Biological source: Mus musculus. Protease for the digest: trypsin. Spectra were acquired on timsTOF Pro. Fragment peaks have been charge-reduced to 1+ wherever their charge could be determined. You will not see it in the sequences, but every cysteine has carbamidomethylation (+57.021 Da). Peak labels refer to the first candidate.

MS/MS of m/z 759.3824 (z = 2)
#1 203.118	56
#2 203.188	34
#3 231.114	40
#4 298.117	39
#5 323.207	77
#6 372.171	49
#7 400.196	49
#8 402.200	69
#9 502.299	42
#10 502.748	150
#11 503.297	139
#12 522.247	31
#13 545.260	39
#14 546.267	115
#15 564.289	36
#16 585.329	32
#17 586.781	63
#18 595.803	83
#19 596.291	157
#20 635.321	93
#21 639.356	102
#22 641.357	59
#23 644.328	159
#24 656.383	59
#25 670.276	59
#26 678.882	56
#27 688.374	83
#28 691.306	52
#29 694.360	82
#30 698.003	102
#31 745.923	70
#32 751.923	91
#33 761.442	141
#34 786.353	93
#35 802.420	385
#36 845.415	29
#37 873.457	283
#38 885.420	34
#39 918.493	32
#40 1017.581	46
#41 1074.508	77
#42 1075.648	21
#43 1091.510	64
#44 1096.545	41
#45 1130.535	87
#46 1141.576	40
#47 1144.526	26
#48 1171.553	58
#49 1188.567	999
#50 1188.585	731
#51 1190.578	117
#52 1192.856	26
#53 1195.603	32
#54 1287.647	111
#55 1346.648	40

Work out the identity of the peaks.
[(502.299, "y4"), (639.356, "y5 +H"), (802.420, "y6 +Y"), (873.457, "y7 +A"), (502.748, "y8^2+ +M"), (546.267, "y9^2+ +S"), (1188.585, "y10 +P"), (1287.647, "y11 +V"), (644.328, "y11^2+"), (231.114, "b2 +MV"), (1074.508, "y9-NH3"), (1171.553, "y10-NH3"), (635.321, "y11-H2O^2+"), (203.118, "a2"), (400.196, "int. YHV")]

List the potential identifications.
#1 MVVPSMAYHVIDR, probability 99%

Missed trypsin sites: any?
Missed cleavages: none.

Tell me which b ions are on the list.
b2.

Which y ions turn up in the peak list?
y4, y5, y6, y7, y8, y9, y10 and y11.